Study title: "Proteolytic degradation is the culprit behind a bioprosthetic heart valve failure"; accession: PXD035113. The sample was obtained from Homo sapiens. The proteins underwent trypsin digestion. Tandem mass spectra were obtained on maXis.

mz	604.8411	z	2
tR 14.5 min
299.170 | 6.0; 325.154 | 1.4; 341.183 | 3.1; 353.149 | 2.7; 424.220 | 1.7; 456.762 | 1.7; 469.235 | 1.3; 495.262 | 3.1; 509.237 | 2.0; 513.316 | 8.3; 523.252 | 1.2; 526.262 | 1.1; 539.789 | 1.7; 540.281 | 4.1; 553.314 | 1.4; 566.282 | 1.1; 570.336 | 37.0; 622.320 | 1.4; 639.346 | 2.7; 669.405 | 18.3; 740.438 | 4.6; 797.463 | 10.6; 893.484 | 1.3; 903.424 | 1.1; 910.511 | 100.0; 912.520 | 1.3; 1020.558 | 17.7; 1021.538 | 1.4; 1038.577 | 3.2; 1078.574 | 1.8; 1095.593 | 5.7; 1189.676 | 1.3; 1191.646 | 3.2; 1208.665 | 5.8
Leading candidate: GPTVGGGLPGIGVQ - toss-up, 60%; or something unlisted - toss-up, 40%
Peaks accounted for:
469.235  b6
526.262  b7
639.346  b8
740.438  y8
797.463  y9
1208.665  prec